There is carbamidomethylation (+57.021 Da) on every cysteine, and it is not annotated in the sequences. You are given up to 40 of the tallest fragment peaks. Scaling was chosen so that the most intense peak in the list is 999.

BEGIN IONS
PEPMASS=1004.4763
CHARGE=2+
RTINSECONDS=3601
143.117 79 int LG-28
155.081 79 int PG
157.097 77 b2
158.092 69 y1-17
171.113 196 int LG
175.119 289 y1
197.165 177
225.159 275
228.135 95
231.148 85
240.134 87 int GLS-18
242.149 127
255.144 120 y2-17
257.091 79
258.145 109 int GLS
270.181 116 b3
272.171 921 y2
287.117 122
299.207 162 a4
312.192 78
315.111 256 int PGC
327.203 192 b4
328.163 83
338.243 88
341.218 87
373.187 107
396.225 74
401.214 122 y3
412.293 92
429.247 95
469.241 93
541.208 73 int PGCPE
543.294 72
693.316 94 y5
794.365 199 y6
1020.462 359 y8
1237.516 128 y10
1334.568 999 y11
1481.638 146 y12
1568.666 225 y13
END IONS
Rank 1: GVLGLSFPGCPETYEEPR
ID confidence: near certain, 99%
Modified residues: only the fixed ones; Error: -1.4 ppm; Intensity explained: 74%; Neutral mass: 2006.938 Da; Order not fixed by the main ion series: G1-V2, G9-C10, P11-E12, Y14-E15

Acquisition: Digestion enzyme: trypsin. The fragmentation method was HCD.